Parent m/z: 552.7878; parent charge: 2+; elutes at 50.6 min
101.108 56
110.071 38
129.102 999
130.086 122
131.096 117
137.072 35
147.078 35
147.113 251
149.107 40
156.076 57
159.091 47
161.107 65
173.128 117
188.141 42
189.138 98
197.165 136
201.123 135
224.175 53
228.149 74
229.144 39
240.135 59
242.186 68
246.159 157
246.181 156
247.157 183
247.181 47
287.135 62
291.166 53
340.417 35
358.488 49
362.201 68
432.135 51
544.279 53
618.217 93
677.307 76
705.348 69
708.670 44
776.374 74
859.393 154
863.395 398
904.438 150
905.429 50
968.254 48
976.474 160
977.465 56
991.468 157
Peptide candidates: {"KIWSDNDVK": "99%"}
Modifications: none
Elemental formula: C49H77N13O16
Calculated monoisotopic mass: 1103.5611 Da
Mass error: -0.1 ppm
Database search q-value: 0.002
Species: Physcomitrium patens
Measured neutral mass: 1103.561 Da
Residues the ladder does not order: S4-D7
Assigned peaks:
m/z 129.102: y(1)-H2O
m/z 863.395: y(7)
m/z 147.113: y(1)
m/z 976.474: y(8)
m/z 246.181: y(2)
m/z 859.393: b(7)
m/z 130.086: y(1)-NH3
m/z 677.307: y(6)
m/z 242.186: b(2)
m/z 101.108: a(1)
m/z 224.175: b(2)-H2O
m/z 544.279: prec-NH3^2
m/z 432.135: int(SDND)
m/z 159.091: immonium W

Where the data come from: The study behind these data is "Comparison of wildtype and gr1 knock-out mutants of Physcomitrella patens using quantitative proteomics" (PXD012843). Sample: Physcomitrium patens. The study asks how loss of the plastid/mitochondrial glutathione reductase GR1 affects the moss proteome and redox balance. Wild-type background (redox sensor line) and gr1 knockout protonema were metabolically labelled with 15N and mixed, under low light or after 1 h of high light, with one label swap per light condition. The sample: material: protonema; treatment: high light; time: 1 h; mixed genotypes: wild type background (plastid roGFP2 sensor line) and gr1 knockout. The digesting enzyme was trypsin. For these measurements the instrument was Q Exactive and fragmentation was done by HCD.